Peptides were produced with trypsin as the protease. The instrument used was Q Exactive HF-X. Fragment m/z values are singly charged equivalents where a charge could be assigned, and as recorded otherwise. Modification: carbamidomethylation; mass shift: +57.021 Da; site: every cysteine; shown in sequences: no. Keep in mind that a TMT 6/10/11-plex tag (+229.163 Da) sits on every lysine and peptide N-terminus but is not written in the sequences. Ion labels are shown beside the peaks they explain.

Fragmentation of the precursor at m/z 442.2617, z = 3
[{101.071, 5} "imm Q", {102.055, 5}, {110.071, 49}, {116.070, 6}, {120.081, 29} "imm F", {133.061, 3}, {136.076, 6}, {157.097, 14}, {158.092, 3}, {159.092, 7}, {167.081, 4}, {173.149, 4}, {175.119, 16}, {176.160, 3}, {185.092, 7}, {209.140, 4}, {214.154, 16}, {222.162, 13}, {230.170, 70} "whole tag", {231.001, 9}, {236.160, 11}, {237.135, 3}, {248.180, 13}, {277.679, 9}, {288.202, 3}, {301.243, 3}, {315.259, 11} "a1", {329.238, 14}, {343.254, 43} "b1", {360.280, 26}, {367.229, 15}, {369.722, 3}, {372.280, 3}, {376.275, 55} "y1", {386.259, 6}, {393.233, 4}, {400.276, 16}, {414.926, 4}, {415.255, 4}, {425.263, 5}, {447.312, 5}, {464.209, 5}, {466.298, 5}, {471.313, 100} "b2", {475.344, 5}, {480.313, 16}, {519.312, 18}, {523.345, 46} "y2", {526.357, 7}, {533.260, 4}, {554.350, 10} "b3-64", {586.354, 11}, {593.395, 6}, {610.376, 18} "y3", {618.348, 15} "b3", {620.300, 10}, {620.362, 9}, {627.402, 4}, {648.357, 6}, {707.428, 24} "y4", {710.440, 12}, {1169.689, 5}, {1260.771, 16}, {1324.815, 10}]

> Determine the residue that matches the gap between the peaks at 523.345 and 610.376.
Observed 87.031, residue mass 87.032, matched to serine (S).

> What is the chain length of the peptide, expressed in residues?
Peptide length = 7 residues.

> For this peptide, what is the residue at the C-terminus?
Lysine, symbol K.

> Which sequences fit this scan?
1) LQM(+15.99)PSFK, probability 99%

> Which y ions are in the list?
y1, y2, y3 and y4.

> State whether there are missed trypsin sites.
No.

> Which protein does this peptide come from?
Protein AHNAK2 (AHNAK2, Q8IVF2), residues 1414 to 1420.

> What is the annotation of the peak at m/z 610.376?
m/z 610.376 is labelled y3, which refers to the last 3 residues (SFK), charge 1+.